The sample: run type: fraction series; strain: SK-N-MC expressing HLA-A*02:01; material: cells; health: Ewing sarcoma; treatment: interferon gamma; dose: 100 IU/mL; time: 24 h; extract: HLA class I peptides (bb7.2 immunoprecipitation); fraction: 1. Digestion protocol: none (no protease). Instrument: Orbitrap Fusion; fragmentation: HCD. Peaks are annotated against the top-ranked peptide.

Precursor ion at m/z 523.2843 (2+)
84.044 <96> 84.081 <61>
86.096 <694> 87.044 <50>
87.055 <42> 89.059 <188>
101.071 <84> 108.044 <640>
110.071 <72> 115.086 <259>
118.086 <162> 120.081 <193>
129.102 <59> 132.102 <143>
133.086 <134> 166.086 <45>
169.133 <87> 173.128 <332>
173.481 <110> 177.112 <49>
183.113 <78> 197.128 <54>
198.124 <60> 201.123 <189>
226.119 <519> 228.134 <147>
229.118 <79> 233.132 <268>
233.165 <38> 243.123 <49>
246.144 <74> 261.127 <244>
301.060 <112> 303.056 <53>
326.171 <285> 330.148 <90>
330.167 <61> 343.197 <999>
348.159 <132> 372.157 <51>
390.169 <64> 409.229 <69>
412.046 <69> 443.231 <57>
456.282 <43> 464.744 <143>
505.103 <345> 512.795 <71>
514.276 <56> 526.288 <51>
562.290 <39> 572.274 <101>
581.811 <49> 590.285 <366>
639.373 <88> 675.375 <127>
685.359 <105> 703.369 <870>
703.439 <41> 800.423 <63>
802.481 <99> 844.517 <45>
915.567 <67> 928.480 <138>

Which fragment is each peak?
118.09 -> y1 +V | 246.14 -> y2 +Q | 343.20 -> y3 +P | 456.28 -> y4 +I | 261.13 -> b2 +M(ox)I | 348.16 -> b3 +S | 590.29 -> b5 +LE | 703.37 -> b6 +I | 800.42 -> b7 +P | 928.48 -> b8 +Q | 228.13 -> y2-H2O | 229.12 -> y2-NH3 | 326.17 -> y3-NH3 | 197.13 -> b2-CH4SO | 330.15 -> b3-H2O | 443.23 -> b4-H2O | 526.29 -> b5-CH4SO | 572.27 -> b5-H2O | 639.37 -> b6-CH4SO | 685.36 -> b6-H2O | 233.13 -> a2 | 562.29 -> a5 | 675.38 -> a6 | 514.28 -> precursor-H2O++ | 173.13 -> IS-CO internal | 183.11 -> IS-H2O internal | 198.12 -> PQ-CO internal | 201.12 -> IS internal | 226.12 -> PQ internal | 330.17 -> SLE internal | 84.04 -> Imm-E-H2O | 86.10 -> Imm-L/I | 101.07 -> Imm-Q

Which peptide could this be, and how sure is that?
M(ox)ISLEIPQV
Certainty: almost certain, 99%
Competing matches: none in contention

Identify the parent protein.
GPN-loop GTPase 3 (GPN3, Q9UHW5), residues 162 to 170.

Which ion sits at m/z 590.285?
The ion b5 gives the peak at m/z 590.285; it corresponds to the first 5 residues (MISLE), charge 1+.

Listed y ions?
y1, y2, y3 and y4.